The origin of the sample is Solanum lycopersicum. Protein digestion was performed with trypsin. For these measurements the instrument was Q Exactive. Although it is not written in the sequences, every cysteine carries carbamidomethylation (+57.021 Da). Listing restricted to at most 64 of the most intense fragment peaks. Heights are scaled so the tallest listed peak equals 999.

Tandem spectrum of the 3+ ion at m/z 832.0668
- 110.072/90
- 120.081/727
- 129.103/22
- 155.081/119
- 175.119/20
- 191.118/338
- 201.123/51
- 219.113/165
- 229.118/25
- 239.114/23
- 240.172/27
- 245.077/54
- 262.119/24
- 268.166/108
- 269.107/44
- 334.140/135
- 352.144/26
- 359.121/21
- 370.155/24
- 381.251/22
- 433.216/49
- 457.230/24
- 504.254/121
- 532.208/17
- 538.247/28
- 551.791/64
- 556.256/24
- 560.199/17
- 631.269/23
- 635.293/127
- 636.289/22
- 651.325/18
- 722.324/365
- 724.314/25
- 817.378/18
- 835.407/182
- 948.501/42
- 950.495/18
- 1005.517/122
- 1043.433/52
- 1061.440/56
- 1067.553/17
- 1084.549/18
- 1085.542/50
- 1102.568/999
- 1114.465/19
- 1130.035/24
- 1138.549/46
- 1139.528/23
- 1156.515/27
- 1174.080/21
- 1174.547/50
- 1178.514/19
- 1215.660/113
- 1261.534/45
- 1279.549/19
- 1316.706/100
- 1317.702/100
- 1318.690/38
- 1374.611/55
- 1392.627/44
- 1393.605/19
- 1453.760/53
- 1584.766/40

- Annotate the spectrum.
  [(175.119, "y1"), (433.216, "y4"), (504.254, "y5"), (635.293, "y6"), (722.324, "y7"), (835.407, "y8"), (948.501, "y9"), (1005.517, "y10"), (1102.568, "y11"), (551.791, "y11++"), (1215.660, "y12"), (1316.706, "y13"), (1453.760, "y14"), (1138.549, "y21++"), (1174.080, "y22++"), (219.113, "b2"), (334.140, "b3"), (1178.514, "b10"), (1279.549, "b11"), (1392.627, "b12"), (1084.549, "y11-H2O"), (1085.542, "y11-NH3"), (950.495, "y18-H2O++"), (1130.035, "y21-NH3++"), (560.199, "b5-NH3"), (1261.534, "b11-H2O"), (631.269, "b11-H2O++"), (1374.611, "b12-H2O"), (191.118, "a2"), (155.081, "internal PG"), (201.123, "internal LS"), (239.114, "internal HT"), (245.077, "internal DE"), (262.119, "internal NF"), (268.166, "internal IPG"), (269.107, "internal MH"), (352.144, "internal MHT-H2O"), (359.121, "internal DEN"), (370.155, "internal MHT"), (381.251, "internal IPGL"), (110.072, "imm H"), (120.081, "imm F"), (1317.702, "y13 iso1")]

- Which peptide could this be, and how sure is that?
  FADENFSVMHTIPGLLSMANSGR
How sure: secure